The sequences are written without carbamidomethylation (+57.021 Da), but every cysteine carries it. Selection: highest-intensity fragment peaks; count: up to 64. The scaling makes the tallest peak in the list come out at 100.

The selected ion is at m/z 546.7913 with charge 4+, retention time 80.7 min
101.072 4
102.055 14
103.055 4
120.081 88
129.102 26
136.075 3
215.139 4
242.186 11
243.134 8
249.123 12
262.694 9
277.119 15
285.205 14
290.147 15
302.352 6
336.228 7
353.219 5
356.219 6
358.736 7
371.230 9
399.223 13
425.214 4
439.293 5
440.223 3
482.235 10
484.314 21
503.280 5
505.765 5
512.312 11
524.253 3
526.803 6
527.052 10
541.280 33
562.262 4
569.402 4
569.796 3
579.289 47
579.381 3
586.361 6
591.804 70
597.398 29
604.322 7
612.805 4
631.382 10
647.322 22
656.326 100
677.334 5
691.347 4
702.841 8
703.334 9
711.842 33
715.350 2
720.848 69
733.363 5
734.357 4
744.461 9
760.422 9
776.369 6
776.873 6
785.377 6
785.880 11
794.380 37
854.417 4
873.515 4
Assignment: LKELIFEETARFQPGYRS
Confidence in the match: 0.99
Elemental formula: C100H154N26O29
Error: -0.6 ppm
Bond coverage: 13 of 17
Organism: Homo sapiens
Ion assignments: 425.214 y3, 482.235 y4, 579.289 y5, 290.147 y5^2+, 854.417 y7, 505.765 y8^2+, 541.280 y9^2+, 591.804 y10^2+, 656.326 y11^2+, 720.848 y12^2+, 794.380 y13^2+, 242.186 b2, 371.230 b3, 484.314 b4, 597.398 b5, 744.461 b6, 873.515 b7, 562.262 y5-NH3, 647.322 y11-H2O^2+, 711.842 y12-H2O^2+, 785.377 y13-H2O^2+, 353.219 b3-H2O, 579.381 b5-H2O, 569.402 a5, 215.139 internal-EL-CO, 243.134 internal-EL, 249.123 internal-FE-CO, 277.119 internal-FE, 356.219 internal-ELI, 101.072 Q immonium, 102.055 E immonium, 120.081 F immonium, 136.075 Y immonium, 785.880 y13-H2O^2+ isotope

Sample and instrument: Biological source: Homo sapiens. Ions fragmented via HCD.